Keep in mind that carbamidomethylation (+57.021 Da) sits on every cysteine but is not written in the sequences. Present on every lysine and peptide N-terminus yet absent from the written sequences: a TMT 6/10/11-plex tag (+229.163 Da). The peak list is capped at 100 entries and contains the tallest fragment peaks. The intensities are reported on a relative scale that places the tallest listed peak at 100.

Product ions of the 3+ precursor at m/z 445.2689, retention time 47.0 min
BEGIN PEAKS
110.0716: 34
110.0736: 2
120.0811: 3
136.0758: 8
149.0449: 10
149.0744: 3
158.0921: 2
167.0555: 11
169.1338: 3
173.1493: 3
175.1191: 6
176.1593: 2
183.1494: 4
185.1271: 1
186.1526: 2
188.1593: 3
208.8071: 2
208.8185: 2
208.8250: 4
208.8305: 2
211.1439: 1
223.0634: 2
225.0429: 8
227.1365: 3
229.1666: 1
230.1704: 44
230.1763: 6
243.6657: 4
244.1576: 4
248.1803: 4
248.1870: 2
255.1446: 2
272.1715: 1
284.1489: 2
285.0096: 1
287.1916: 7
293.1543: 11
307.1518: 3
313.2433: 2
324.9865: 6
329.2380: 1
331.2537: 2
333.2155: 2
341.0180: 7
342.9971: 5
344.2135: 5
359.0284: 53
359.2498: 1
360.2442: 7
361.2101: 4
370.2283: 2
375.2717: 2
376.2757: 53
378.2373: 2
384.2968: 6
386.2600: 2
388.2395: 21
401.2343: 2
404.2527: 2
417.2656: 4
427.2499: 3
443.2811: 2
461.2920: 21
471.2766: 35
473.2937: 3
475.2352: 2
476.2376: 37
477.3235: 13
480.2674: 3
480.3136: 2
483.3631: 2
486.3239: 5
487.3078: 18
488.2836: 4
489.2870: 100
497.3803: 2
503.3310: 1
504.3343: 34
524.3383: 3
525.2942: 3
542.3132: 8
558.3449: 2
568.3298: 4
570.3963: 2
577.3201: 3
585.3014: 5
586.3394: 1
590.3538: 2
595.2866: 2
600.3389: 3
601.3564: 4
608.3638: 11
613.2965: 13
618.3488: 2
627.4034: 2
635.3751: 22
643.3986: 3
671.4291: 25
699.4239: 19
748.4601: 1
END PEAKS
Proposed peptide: GTTPLMQK
Certainty: very high
PTMs: only the fixed ones; Elemental formula: C53[13C]8H106N12[15N]2O16S; Calculated monoisotopic mass: 1332.7841 Da; Error: +0.6 ppm; Intensity explained: 52%
Fragment assignments:
ion	m/z
int(PL-CO)	183.1494
int(PL)	211.1439
tag ion	230.1704
y2-NH3++	244.1576
b1+	287.1916
y1-NH3+	359.2498
a2+	360.2442
b2-H2O+	370.2283
y1+	376.2757
b2+	388.2395
a3+	461.2920
b3-H2O+	471.2766
y2-H2O+	486.3239
y2-NH3+	487.3078
b3+	489.2870
y2+	504.3343
a4+	558.3449
b4-H2O+	568.3298
b4+	586.3394
y3-NH3+	618.3488
y3+	635.3751
a5+	671.4291
b5+	699.4239
y4+	748.4601

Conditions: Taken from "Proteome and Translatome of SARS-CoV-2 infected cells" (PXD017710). This one is from Homo sapiens. Sample details: run type: fraction series; material: cells; fraction: 6. Proteins were proteolysed with trypsin. Fragmentation was carried out by HCD, with Q Exactive HF as the instrument.